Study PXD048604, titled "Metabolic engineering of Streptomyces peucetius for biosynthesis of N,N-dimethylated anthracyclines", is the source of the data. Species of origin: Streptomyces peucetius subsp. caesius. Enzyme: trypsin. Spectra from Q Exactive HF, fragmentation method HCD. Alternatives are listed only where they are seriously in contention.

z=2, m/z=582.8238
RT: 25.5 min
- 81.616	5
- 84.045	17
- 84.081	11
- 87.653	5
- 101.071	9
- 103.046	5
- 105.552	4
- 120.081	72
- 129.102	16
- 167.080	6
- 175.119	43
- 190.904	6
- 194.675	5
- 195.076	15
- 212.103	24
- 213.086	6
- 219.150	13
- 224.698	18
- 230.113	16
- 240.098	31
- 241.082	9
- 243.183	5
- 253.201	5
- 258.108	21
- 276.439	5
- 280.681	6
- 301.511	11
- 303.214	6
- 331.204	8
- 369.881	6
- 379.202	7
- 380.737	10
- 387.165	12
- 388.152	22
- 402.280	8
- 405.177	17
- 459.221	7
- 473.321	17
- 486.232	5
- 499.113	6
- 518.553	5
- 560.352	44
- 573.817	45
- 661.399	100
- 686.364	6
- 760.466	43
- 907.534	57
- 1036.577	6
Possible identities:
1. QEFVTSAVKR (secure)
Modified residues: none; Molecular formula: C51H85N15O16; Calculated monoisotopic mass: 1163.6299 Da; Error: +2.7 ppm; Cleavages seen: 9 of 9; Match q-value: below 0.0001; Neutral mass: 1163.633 Da; Stretches of unproven order: none
Ions assigned: 175.12 is y1; 303.21 is y2; 402.28 is y3; 473.32 is y4; 560.35 is y5; 280.68 is y5++; 661.40 is y6; 331.20 is y6++; 760.47 is y7; 380.74 is y7++; 907.53 is y8; 1036.58 is y9; 258.11 is b2; 405.18 is b3; 240.10 is b2-H2O; 241.08 is b2-NH3; 387.17 is b3-H2O; 388.15 is b3-NH3; 486.23 is b4-H2O; 101.07 is a1; 230.11 is a2; 573.82 is precursor-H2O++; 84.05 is Imm-E-H2O; 84.08 is Imm-K-NH3; 120.08 is Imm-F